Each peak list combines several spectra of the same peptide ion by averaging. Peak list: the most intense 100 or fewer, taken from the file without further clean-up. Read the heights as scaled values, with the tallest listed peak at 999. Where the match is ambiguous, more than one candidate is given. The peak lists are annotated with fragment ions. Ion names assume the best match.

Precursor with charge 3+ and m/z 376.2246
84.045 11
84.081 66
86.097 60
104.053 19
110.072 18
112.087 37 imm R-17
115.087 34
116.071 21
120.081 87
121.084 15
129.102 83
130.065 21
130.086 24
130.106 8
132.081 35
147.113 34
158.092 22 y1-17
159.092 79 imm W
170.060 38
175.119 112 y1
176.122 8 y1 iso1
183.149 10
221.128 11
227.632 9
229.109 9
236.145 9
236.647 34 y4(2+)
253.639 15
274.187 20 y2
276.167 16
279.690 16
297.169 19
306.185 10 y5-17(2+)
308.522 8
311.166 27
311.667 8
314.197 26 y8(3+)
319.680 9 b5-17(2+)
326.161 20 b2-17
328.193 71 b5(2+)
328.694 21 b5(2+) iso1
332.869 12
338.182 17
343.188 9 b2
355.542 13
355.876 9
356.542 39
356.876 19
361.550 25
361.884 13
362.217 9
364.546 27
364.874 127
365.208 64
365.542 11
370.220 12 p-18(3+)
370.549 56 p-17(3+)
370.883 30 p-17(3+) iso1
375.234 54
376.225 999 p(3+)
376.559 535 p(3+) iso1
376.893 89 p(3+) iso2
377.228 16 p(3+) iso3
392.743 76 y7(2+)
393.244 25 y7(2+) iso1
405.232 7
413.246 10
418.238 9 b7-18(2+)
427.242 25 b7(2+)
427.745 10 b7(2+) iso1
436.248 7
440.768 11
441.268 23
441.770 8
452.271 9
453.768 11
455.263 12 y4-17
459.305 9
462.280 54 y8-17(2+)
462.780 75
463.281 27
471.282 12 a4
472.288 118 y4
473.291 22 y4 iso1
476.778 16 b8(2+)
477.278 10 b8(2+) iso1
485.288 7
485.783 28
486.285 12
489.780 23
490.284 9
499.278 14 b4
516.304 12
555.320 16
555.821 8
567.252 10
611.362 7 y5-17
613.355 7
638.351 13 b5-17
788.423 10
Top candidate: WRGVRPTVR
Confidence: 0.99
Modified residues: none
Theoretical neutral mass: 1125.6519 Da
Matched intensity: 64%

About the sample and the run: This sample is of Escherichia coli origin. Ions fragmented via HCD.